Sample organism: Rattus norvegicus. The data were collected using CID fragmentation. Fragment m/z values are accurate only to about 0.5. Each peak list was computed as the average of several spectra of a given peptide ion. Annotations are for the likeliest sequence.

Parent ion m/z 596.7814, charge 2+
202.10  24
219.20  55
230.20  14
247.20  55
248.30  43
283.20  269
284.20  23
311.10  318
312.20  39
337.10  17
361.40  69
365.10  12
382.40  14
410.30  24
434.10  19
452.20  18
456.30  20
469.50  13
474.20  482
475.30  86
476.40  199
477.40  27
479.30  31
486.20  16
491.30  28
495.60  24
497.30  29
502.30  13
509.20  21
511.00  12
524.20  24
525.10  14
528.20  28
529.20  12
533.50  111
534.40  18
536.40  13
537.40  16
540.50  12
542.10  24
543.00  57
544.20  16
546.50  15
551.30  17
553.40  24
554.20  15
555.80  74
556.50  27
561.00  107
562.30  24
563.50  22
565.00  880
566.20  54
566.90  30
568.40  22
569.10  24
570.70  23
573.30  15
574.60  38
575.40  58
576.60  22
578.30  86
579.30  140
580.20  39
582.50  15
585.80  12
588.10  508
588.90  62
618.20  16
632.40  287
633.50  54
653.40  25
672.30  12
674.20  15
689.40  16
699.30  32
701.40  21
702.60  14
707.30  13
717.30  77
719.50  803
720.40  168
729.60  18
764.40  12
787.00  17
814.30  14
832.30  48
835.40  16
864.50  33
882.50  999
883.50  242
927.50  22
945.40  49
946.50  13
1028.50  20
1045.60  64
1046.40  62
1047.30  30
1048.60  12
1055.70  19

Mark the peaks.
361.40,y3 +LTK
476.40,y4 +D
575.40,y5 +V
632.40,y6 +G
719.50,y7 +S
882.50,y8 +Y
1045.60,y9 +Y
311.10,b2 +M[Oxidation]Y
474.20,b3 +Y
717.30,b6 +SGV
832.30,b7 +D
945.40,b8 +L
701.40,y7-H2O
864.50,y8-H2O
699.30,b6-H2O
927.50,b8-H2O
283.20,a2
588.10,prec-H2O^2+
475.30,b3 isotope
477.40,y4 isotope
576.60,y5 isotope
633.50,y6 isotope
720.40,y7 isotope
883.50,y8 isotope
946.50,b8 isotope

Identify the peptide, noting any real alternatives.
M[Oxidation]YYSGVDLTK
Estimated confidence: confident